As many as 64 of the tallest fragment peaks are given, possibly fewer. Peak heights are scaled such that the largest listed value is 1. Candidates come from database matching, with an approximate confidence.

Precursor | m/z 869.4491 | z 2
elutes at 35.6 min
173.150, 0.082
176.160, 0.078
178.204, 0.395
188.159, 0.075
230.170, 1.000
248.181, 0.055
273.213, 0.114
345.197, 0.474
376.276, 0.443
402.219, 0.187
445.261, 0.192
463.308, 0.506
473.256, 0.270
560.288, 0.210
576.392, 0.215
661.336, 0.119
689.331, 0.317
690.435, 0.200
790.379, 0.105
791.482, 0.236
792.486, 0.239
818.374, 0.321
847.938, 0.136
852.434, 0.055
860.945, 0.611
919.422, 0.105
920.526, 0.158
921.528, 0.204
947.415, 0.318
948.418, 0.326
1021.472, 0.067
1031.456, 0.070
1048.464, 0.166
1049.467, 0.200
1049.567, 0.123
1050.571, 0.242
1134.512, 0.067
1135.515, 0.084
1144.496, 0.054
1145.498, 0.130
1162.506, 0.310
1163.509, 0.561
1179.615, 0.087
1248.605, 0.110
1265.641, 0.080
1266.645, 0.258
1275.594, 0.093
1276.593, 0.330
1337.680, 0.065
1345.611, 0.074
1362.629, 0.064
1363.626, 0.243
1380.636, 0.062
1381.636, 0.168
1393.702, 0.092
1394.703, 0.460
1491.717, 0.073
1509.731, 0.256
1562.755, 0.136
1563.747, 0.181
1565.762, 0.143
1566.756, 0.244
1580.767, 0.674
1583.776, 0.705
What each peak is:
  376.276 y1 +K(tmt)
  463.308 y2 +S
  576.392 y3 +L
  690.435 y4 +N
  791.482 y5 +T
  920.526 y6 +E
  1049.567 y7 +E
  1265.641 y9 +SE
  1393.702 y11 +GA
  345.197 b1 +(tmt)-D
  402.219 b2 +G
  473.256 b3 +A
  560.288 b4 +S
  689.331 b5 +E
  818.374 b6 +E
  947.415 b7 +E
  1048.464 b8 +T
  1162.506 b9 +N
  1275.594 b10 +L
  1362.629 b11 +S
  1248.605 y9-NH3
  1144.496 b9-H2O
  445.261 a3
  661.336 a5
  790.379 a6
  919.422 a7
  1134.512 a9
  230.170 intact tag
  792.486 y5 M+1
  948.418 b7 M+1
  1049.467 b8 M+1
  1135.515 a9 M+1
Rank 1: (tmt)-DGASEEETNLSK(tmt) (99%)
Formula: C66[13C]8H122N16[15N]2O29 | Source protein: Carboxylesterase 1D (Ces1d, Q8VCT4) | Residues: 481-492 | Measured neutral mass: 1736.884 Da | Order not shown by the fragments: none

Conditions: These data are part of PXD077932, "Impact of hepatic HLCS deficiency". The specimen is from Mus musculus. Sample details: run type: fraction series; material: liver; genotype: Hlcs floxed; time: 24 h fasted; tmt mix: eGFP-injected control and iCre-injected Hlcs liver knockout; fraction: 6. Digest: trypsin. MS/MS on Orbitrap Fusion Lumos, fragmentation by HCD.